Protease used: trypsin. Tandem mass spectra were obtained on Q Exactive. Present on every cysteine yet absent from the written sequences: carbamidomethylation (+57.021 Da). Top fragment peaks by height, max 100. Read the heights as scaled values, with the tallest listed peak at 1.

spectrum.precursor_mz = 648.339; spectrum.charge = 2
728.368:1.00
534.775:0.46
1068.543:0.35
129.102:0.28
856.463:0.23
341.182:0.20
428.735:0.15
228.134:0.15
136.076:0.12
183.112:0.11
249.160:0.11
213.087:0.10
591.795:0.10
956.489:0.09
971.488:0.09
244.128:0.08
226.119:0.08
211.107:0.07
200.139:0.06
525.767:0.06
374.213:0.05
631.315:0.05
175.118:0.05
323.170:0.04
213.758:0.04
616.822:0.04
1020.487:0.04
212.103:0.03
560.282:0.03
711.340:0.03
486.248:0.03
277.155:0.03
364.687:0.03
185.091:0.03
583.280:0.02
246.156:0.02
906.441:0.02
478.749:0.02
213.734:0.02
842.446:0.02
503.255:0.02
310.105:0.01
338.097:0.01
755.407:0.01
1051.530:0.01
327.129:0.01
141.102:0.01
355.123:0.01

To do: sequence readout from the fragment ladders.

The uncharged mass of the precursor at m/z 648.339 (2+) is 1294.663 Da.

Starting from water plus a proton (19.018), the y series reads from the C-terminus:
y1 175.118: +156.100 = R
y2 246.156: +71.038 = A
y3 374.213: +128.057 = Q
y4 503.255: +129.042 = E
y5 631.315: +128.060 = Q
y6 728.368: +97.053 = P
y7 856.463: +128.095 = K
y8 971.488: +115.025 = D
y9 1068.543: +97.055 = P
The gap from the last y ion to the whole peptide (MH+) is 227.13, which corresponds to a gap, perhaps A + R, or L/I + N, or Q + V

From these steps alone: [227.13]PDKPQEQAR.

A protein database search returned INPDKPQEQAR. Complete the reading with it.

IN weighs 227.127, for the gap of 227.13.
The peptide's calculated mass is 1294.663 Da.

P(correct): 0.99
Fragment matches: y1 (175.118); y2 (246.156); y3 (374.213); y4 (503.255); y5 (631.315); y6 (728.368); y6^2+ (364.687); y7 (856.463); y7^2+ (428.735); y8 (971.488); y8^2+ (486.248); y9 (1068.543); y9^2+ (534.775); y10^2+ (591.795); b2 (228.134); b9^2+ (525.767); y6-NH3 (711.340); y10-NH3^2+ (583.280); b2-NH3 (211.107); a2 (200.139); int(PD-CO) (185.091); int(NP) (212.103); int(PD) (213.087); int(PQ) (226.119); int(DK) (244.128); int(NPD) (327.129); int(PDK) (341.182)